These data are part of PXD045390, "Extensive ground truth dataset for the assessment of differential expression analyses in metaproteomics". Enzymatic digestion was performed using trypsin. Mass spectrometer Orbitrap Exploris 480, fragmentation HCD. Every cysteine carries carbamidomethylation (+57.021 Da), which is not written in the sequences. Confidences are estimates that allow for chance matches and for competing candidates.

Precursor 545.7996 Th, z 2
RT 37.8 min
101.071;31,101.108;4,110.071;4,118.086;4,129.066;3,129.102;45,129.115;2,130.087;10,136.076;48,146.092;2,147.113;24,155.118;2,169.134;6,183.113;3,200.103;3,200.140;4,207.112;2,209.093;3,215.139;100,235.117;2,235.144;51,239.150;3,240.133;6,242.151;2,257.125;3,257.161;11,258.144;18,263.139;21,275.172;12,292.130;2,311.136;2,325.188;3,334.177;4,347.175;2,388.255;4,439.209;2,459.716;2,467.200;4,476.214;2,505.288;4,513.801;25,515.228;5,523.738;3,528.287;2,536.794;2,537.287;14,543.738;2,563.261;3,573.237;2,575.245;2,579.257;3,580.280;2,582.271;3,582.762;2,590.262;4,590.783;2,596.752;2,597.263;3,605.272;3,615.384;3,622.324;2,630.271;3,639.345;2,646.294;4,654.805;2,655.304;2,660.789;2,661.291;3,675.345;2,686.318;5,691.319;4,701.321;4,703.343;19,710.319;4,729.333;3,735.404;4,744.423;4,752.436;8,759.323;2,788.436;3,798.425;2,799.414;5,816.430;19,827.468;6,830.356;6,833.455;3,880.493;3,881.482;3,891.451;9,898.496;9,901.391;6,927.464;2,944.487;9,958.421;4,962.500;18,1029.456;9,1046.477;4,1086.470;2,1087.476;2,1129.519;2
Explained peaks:
ion	m/z
y1	147.113
y2	275.172
y3	388.255
y5	615.384
y6	744.423
y7	891.451
y8	962.500
b2	200.140
b3	347.175
b4	476.214
b5	590.262
b6	703.343
b7	816.430
b8	944.487
y1-H2O	129.102
y1-NH3	130.087
y2-H2O	257.161
y2-NH3	258.144
y7-CH4SO	827.468
y8-CH4SO	898.496
b2-NH3	183.113
b5-NH3	573.237
b6-CH4SO	639.345
b6-NH3	686.318
b7-CH4SO	752.436
b7-H2O	798.425
b7-NH3	799.414
b8-CH4SO	880.493
b8-NH3	927.464
a1	101.108
a6	675.345
a7	788.436
precursor-CH4SO^2	513.801
precursor-H2O^2	536.794
precursor-NH3^2	537.287
immonium Q	101.071
Leading candidate: KAM(ox)ENLLQK
Probability: 99%
Not ruled out: nothing close
Formula: C46H83N13O15S
Theoretical neutral mass: 1089.5852 Da
Precursor error: -0.5 ppm
Backbone bonds with an ion: 8 of 8
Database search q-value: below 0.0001
Neutral mass: 1089.585 Da
Order not fixed by the main ion series: none